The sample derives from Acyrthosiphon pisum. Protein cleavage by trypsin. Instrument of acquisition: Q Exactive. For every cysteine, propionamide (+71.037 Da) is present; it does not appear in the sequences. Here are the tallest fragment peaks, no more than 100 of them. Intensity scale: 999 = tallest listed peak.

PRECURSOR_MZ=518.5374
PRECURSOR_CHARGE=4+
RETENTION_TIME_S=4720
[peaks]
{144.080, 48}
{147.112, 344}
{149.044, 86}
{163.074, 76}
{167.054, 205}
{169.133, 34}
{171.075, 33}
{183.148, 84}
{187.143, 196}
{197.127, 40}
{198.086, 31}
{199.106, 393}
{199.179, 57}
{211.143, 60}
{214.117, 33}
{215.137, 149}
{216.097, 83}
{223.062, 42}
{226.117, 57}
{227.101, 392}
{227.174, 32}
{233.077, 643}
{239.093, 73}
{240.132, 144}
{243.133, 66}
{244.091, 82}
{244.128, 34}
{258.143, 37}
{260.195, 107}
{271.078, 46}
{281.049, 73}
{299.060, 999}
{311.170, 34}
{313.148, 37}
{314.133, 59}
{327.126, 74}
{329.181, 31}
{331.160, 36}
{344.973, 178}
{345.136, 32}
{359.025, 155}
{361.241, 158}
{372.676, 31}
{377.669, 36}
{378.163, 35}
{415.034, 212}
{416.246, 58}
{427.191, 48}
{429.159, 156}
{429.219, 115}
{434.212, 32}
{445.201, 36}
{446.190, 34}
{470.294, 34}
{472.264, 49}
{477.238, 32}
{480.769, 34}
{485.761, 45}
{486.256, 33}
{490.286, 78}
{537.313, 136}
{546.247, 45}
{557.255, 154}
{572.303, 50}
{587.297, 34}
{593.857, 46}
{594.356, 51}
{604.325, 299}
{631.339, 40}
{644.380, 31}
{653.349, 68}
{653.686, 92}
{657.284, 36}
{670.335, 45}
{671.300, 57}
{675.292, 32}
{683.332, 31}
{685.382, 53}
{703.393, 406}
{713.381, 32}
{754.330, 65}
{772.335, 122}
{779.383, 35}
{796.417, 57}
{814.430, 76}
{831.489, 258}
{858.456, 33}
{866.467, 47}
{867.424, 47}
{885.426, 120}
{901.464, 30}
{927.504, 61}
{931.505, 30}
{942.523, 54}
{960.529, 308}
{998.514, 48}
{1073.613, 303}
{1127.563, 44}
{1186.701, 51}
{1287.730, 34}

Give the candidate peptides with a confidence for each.
  IPESDKNTILEKVNETIK: 99%

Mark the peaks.
m/z 703.393: y6+
m/z 147.112: y1+
m/z 960.529: y8+
m/z 1073.613: y9+
m/z 604.325: y5+
m/z 831.489: y7+
m/z 361.241: y3+
m/z 429.159: int PESD
m/z 557.255: int PESDK
m/z 537.313: y9++
m/z 885.426: b8+
m/z 260.195: y2+
m/z 653.686: y17+++ iso1
m/z 183.148: a2+
m/z 490.286: y4+
m/z 327.126: int NET-H2O
m/z 653.349: y17+++
m/z 211.143: b2+
m/z 314.133: int PES
m/z 416.246: y7++
m/z 942.523: y8-H2O+
m/z 685.382: y6-H2O+
m/z 594.356: y10++ iso1
m/z 1186.701: y10+
m/z 998.514: b9+
m/z 867.424: b8-H2O+
m/z 866.467: y15++
m/z 593.857: y10++
m/z 670.335: b6+
m/z 313.148: int SDK-H2O
m/z 331.160: int SDK
m/z 445.201: int SDKN
m/z 311.170: int NTI-H2O
m/z 470.294: int LEKV
m/z 587.297: y5-NH3+
m/z 480.769: y8++
m/z 1287.730: y11+
m/z 345.136: int NET
m/z 434.212: b8-H2O++
m/z 644.380: y11++
m/z 329.181: int NTI

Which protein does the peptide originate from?
Heat shock 70 kDa protein cognate 4 (A0A8R2A6W2), residues 563 to 580 (shared; other genes: 1).

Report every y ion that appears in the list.
y1, y2, y3, y4, y5, y6, y7, y8, y9, y10, y11, y15 and y17.